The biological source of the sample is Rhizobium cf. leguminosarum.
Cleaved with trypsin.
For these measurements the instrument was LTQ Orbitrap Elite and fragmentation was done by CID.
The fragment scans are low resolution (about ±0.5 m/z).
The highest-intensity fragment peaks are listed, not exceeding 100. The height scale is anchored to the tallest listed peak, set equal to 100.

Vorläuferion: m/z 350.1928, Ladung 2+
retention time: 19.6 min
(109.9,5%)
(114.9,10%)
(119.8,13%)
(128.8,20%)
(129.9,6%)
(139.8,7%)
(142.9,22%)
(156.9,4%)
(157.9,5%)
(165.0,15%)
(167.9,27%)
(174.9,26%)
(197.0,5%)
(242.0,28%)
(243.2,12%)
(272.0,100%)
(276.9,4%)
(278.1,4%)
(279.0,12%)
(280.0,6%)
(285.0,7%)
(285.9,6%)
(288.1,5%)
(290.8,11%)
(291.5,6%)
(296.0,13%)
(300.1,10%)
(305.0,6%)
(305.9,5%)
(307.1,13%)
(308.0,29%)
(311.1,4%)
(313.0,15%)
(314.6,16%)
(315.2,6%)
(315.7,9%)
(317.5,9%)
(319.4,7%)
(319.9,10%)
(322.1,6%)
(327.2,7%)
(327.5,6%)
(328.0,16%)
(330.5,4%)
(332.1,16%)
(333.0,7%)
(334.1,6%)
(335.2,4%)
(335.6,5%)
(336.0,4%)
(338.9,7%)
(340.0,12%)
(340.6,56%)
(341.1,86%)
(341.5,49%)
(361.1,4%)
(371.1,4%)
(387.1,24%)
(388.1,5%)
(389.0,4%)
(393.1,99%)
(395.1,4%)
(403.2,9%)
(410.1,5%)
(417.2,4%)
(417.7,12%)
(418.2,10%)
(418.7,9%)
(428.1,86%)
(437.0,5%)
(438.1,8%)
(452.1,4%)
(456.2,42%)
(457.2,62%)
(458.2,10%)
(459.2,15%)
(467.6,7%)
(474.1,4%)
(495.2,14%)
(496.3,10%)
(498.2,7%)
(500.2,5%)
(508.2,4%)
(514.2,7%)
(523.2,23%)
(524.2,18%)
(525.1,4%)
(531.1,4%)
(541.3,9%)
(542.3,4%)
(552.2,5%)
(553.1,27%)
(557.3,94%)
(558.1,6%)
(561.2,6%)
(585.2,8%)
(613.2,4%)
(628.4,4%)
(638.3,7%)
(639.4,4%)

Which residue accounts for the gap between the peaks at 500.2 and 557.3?
Observed difference: 57.1. Matching residue: glycine (G). Residue mass: 57.0.

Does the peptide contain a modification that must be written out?
The answer is no.

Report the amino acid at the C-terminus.
R (arginine).

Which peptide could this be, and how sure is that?
AAGLDPR
Match probability: 98%

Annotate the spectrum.
y1 +R 174.9
y2 +P 272.0
y3 +D 387.1
y4 +L 500.2
y5 +G 557.3
y5++ 279.0
y6++ +A 314.6
b2 +AA 142.9
b4 +GL 313.0
b5 +D 428.1
y1-NH3 157.9
b5-H2O 410.1
a2 114.9
prec-H2O++ 341.1
y3 13C 388.1
y5 13C 558.1